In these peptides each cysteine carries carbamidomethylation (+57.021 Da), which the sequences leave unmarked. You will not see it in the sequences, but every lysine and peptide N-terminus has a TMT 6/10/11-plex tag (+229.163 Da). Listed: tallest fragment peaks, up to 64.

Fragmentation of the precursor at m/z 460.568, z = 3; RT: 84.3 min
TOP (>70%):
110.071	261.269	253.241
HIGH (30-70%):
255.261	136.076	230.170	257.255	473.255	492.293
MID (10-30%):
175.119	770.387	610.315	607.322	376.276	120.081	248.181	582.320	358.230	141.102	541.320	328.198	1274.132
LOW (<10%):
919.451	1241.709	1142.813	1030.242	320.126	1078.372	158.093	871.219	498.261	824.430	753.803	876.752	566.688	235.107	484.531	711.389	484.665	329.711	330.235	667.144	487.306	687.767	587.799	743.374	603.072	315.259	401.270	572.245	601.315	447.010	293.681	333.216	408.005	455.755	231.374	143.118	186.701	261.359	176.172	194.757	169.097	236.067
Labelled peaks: 175.12 y1+ | 492.29 y4+ | 607.32 y5+ | 770.39 y6+ | 358.23 b1+ | 473.26 b2+ | 610.32 b3+ | 158.09 y1-NH3+ | 328.20 y3-NH3+ | 330.24 a1+ | 582.32 a3+ | 320.13 internal-DFG | 110.07 imm(H) | 120.08 imm(F) | 136.08 imm(Y) | 230.17 whole tag
Plausible peptides:
* QDHYDFGLR (secure)
Modifications: only the fixed ones
Calculated mass: 1378.6833 Da
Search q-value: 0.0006
Precursor neutral mass: 1378.682 Da

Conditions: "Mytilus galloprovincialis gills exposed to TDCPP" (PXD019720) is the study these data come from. Source species: Mytilus galloprovincialis. Experimental condition: run type: fraction series; material: gills; mixed conditions: control, solvent control (acetone) and TDCPP 10 µg/L at 7 and 28 days; extract: high pH reversed-phase peptide fraction; fraction: fraction 6. Digestion of the proteins employed trypsin. Mass spectrometer used: LTQ Orbitrap Elite.